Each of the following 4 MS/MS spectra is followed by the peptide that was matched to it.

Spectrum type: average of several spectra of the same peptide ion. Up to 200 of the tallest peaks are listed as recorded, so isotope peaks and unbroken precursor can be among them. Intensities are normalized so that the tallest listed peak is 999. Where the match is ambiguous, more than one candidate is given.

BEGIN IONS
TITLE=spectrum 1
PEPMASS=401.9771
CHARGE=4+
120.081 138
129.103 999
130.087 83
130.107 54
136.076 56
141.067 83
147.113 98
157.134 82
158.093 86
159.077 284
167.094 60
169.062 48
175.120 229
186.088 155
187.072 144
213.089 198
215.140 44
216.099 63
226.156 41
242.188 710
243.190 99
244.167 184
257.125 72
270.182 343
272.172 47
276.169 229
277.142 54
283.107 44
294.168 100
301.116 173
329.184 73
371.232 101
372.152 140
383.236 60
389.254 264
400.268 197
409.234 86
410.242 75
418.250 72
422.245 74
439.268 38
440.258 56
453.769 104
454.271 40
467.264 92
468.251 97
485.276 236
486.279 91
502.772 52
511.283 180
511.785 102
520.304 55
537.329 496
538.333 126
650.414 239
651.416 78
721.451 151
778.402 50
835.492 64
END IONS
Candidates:
1) [+57.0215]-VLTGGVDANALHRPK | near certain
Modifications: carbamidomethylation on the N-terminus; Elemental formula: C69H117N23O21; Backbone bonds with an ion: 12 of 14; Residues whose order the peaks leave open: V1-L2
Peak identities: 147.113: y1; 244.167: y2; 400.268: y3; 537.329: y4; 650.414: y5; 721.451: y6; 835.492: y7; 418.250: y7++; 453.769: y8++; 511.283: y9++; 270.182: b2; 371.232: b3; 485.276: b5; 130.087: y1-NH3; 226.156: y2-H2O; 520.304: y4-NH3; 502.772: y9-NH3++; 467.264: b5-H2O; 129.103: a1; 242.188: a2; 141.067: int. TG-H2O; 158.093: int. AN-CO; 159.077: int. TG; 186.088: int. AN; 187.072: int. DA; 215.140: int. LT; 216.099: int. TGG; 257.125: int. ANA; 294.168: int. HR; 301.116: int. DAN; 329.184: int. LTGG; 372.152: int. DANA; 130.107: a1 M+1; 243.190: a2 M+1; 454.271: y8++ M+1; 486.279: b5 M+1; 511.785: y9++ M+1; 538.333: y4 M+1; 651.416: y5 M+1

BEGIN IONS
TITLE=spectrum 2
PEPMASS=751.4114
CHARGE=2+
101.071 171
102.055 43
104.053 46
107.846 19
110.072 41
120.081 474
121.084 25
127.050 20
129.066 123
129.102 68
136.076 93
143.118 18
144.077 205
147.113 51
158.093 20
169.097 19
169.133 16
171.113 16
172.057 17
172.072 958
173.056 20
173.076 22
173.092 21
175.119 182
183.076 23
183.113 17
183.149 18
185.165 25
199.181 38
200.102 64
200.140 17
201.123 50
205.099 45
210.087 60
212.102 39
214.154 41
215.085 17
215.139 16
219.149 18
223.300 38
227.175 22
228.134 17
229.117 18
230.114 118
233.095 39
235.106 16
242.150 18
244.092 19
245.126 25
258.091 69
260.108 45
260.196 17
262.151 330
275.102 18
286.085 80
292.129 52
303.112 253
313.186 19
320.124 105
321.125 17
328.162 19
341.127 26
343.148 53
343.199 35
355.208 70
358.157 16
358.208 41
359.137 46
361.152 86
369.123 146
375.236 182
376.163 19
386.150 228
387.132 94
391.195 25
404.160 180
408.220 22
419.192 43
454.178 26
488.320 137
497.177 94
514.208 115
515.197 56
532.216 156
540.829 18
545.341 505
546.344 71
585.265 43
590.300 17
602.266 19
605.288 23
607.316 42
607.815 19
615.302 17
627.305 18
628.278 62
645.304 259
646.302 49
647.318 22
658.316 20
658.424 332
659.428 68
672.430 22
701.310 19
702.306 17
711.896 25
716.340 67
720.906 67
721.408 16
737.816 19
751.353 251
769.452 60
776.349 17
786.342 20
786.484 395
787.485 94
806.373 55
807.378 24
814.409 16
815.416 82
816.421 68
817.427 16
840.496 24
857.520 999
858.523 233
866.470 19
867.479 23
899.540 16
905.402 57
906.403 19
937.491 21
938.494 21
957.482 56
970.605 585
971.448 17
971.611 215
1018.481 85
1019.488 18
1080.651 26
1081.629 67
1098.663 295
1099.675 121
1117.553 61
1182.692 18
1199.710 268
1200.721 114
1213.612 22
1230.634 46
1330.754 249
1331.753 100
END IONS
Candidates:
1) [+43.0058]-QMTQLAQLGLLSR | near certain
Modifications: carbamylation on the N-terminus; Elemental formula: C63H112N20O20S; Backbone bonds with an ion: 12 of 12; Residues whose order the peaks leave open: none
Peak identities: 175.119: y1; 262.151: y2; 375.236: y3; 488.320: y4; 545.341: y5; 658.424: y6; 786.484: y7; 857.520: y8; 970.605: y9; 1098.663: y10; 1199.710: y11; 1330.754: y12; 172.072: b1; 303.112: b2; 404.160: b3; 532.216: b4; 645.304: b5; 716.340: b6; 957.482: b8; 158.093: y1-NH3; 245.126: y2-NH3; 358.208: y3-NH3; 769.452: y7-NH3; 840.496: y8-NH3; 1080.651: y10-H2O; 1081.629: y10-NH3; 540.829: y10-H2O++; 1182.692: y11-NH3; 286.085: b2-NH3; 386.150: b3-H2O; 387.132: b3-NH3; 514.208: b4-H2O; 515.197: b4-NH3; 628.278: b5-NH3; 144.077: a1; 376.163: a3; 143.118: int. LG-CO; 171.113: int. LG; 183.113: int. LS-H2O; 199.181: int. LL-CO; 200.102: int. AQ; 201.123: int. LS; 205.099: int. MT-CO; 212.102: int. TQ-H2O; 214.154: int. QL-CO; 215.085: int. MT-H2O; 227.175: int. LL; 230.114: int. TQ; 233.095: int. MT; 242.150: int. QL; 313.186: int. QLA; 343.148: int. MTQ-H2O; 343.199: int. TQL; 361.152: int. MTQ; 101.071: immonium Q; 104.053: immonium M; 173.076: b1 M+1; 546.344: y5 M+1; 646.302: b5 M+1; 659.428: y6 M+1; 787.485: y7 M+1; 858.523: y8 M+1; 971.611: y9 M+1; 1099.675: y10 M+1; 1200.721: y11 M+1; 1331.753: y12 M+1

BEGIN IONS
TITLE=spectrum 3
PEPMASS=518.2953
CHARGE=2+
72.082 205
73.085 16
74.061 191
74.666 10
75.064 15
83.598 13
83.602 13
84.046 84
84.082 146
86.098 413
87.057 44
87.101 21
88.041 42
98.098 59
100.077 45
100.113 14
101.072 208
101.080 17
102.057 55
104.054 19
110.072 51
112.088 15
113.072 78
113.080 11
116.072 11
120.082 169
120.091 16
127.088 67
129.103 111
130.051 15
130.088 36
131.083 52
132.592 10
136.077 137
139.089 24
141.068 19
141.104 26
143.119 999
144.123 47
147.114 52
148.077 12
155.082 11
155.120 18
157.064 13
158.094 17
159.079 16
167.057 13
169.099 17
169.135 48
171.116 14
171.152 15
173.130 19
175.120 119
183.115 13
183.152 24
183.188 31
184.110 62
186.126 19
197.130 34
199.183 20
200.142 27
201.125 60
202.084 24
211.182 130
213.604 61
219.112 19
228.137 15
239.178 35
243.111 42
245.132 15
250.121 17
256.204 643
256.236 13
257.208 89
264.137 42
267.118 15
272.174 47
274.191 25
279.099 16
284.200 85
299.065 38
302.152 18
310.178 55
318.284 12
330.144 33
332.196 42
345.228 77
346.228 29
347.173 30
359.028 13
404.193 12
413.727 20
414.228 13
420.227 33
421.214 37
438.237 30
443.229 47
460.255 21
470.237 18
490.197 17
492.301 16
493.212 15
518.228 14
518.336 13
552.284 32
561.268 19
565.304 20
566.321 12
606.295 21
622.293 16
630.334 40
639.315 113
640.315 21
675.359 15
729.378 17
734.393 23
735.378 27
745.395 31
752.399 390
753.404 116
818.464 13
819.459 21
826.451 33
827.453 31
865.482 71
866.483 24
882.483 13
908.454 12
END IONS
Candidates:
1) [+57.0215]-LILSNQYK | near certain
Modifications: carbamidomethylation on the N-terminus; Elemental formula: C47H78N12O14; Backbone bonds with an ion: 7 of 7; Residues whose order the peaks leave open: none
Peak identities: 147.114: y1; 310.178: y2; 438.237: y3; 552.284: y4; 639.315: y5; 752.399: y6; 865.482: y7; 171.116: b1; 284.200: b2; 129.103: y1-H2O; 130.088: y1-NH3; 420.227: y3-H2O; 421.214: y3-NH3; 622.293: y5-NH3; 734.393: y6-H2O; 735.378: y6-NH3; 143.119: a1; 256.204: a2; 173.130: int. LS-CO; 183.115: int. LS-H2O; 201.125: int. LS; 202.084: int. SN; 243.111: int. NQ; 330.144: int. SNQ; 443.229: int. LSNQ; 493.212: int. SNQY; 84.046: immonium Q-NH3; 84.082: immonium K-NH3; 86.098: immonium L/I; 87.057: immonium N; 101.072: immonium Q; 136.077: immonium Y; 87.101: immonium L/I M+1; 144.123: a1 M+1; 257.208: a2 M+1; 640.315: y5 M+1; 753.404: y6 M+1; 866.483: y7 M+1

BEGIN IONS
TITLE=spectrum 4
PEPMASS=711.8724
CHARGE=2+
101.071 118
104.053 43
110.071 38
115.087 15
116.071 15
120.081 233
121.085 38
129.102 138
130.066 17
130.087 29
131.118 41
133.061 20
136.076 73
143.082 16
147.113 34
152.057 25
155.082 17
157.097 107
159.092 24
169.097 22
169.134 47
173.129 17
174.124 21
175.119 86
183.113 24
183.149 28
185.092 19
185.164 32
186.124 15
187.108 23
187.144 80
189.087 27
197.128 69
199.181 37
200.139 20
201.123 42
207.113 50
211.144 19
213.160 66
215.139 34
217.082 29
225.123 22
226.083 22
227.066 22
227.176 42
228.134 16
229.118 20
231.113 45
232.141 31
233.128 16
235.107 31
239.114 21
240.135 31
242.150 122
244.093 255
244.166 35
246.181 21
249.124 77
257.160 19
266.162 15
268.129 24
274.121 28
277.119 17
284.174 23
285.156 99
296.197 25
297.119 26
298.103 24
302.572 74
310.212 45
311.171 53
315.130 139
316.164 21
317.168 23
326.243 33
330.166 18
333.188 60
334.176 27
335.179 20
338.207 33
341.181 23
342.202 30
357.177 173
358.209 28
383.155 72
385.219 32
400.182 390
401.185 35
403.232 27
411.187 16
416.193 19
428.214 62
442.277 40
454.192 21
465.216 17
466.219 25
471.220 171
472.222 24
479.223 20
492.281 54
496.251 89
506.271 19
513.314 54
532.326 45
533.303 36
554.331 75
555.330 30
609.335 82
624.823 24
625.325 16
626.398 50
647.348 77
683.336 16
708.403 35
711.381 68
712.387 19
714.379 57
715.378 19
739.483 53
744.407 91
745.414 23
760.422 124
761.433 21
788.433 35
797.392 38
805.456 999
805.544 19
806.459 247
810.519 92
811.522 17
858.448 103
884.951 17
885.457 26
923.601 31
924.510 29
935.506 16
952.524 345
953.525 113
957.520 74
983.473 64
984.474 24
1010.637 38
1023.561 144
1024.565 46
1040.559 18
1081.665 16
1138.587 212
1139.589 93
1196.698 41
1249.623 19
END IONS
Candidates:
1) [+43.0058]-LQDAFPVLYTGR | near certain
Modifications: carbamylation on the N-terminus; Elemental formula: C65H99N17O19; Backbone bonds with an ion: 11 of 11; Residues whose order the peaks leave open: none
Peak identities: 175.119: y1; 232.141: y2; 333.188: y3; 496.251: y4; 609.335: y5; 708.403: y6; 805.456: y7; 403.232: y7++; 952.524: y8; 1023.561: y9; 1138.587: y10; 157.097: b1; 285.156: b2; 400.182: b3; 471.220: b4; 316.164: y3-NH3; 479.223: y4-NH3; 788.433: y7-NH3; 935.506: y8-NH3; 1249.623: y11-NH3; 624.823: y11-H2O++; 268.129: b2-NH3; 383.155: b3-NH3; 454.192: b4-NH3; 129.102: a1; 257.160: a2; 169.134: int. PV-CO; 185.164: int. VL-CO; 197.128: int. PV; 213.160: int. VL; 244.093: int. QD; 310.212: int. PVL; 315.130: int. QDA; 101.071: immonium Q; 120.081: immonium F; 136.076: immonium Y; 121.085: immonium F M+1; 401.185: b3 M+1; 472.222: b4 M+1; 625.325: y11-H2O++ M+1; 806.459: y7 M+1; 953.525: y8 M+1; 1024.565: y9 M+1; 1139.589: y10 M+1

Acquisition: Species sampled: Escherichia coli. How were the ions fragmented? By HCD.